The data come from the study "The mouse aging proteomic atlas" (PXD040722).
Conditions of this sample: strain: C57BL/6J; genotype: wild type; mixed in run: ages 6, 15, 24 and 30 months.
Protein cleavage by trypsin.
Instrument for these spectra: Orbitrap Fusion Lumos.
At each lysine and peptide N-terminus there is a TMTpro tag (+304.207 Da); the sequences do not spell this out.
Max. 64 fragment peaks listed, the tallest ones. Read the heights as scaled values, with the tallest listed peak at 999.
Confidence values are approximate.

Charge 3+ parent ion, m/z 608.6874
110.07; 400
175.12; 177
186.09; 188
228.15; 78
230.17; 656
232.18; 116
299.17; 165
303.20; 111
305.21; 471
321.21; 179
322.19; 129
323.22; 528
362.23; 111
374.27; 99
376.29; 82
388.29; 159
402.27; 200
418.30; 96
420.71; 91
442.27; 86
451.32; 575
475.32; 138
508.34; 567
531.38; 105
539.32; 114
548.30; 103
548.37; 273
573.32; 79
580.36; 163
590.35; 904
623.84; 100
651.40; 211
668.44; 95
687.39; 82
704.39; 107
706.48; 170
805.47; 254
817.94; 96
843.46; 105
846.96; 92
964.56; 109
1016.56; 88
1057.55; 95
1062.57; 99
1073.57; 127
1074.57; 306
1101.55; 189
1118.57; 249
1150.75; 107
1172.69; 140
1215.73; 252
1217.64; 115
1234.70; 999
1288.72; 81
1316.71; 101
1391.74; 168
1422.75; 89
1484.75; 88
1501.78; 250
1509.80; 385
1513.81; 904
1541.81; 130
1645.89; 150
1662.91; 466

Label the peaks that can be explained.
y1 +K (451.32) | y2 +G (508.34) | y4 +VV (706.48) | y6 +EE (964.56) | y8 +NR (1234.70) | b1 +G (362.23) | b2 +L (475.32) | b3 +D (590.35) | b4 +N (704.39) | b7 +REE (1118.57) | b8 +V (1217.64) | b9 +V (1316.71) | b5-NH3 (843.46) | b7-NH3 (1101.55) | a9 (1288.72) | tag ion (305.21)

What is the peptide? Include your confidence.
{"GLDNREEVVGK": "99%"}

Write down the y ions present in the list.
y1, y2, y4, y6 and y8.